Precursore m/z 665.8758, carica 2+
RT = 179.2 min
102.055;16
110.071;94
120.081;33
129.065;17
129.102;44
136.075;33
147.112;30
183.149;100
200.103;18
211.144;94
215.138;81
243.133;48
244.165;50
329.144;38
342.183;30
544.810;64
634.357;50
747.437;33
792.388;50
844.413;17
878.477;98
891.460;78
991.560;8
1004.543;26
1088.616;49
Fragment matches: 147.112 (y1) | 244.165 (y2) | 634.357 (y6) | 747.437 (y7) | 878.477 (y8) | 991.560 (y9) | 1088.616 (y10) | 544.810 (y10^2) | 243.133 (b2) | 129.102 (y1-18) | 215.138 (a2) | 183.149 (internal PL-28) | 211.144 (internal PL) | 342.183 (internal PLM) | 102.055 (immonium E) | 136.075 (immonium Y)
Putative peptide: LEPLMIGGIYPK
How sure: confident
Other contenders: -
Mass error: +0.3 ppm
Matched intensity: 69%
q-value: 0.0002
Species: Pseudomonas putida
Observed mass: 1329.737 Da
Order taken from the database: L1-E2, G7-Y10
Likely co-fragmented peptide: AGAEIVSFTYFK (2+, m/z 666.84): 129.065 (b2) | 200.103 (b3) | 329.144 (b4) | 792.388 (y6) | 891.460 (y7) | 1004.543 (y8)

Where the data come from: Sample from Pseudomonas putida KT2440. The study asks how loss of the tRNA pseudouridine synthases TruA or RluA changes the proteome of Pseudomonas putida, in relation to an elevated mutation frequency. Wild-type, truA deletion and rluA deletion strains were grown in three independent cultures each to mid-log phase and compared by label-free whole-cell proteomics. Sample details: strain: PaW85 (KT2440 isogenic); material: whole cells; genotype: rluA deletion; medium: M9 glucose + casamino acids; time: mid-log phase. Proteolysis: trypsin. Which instrument? LTQ Orbitrap XL.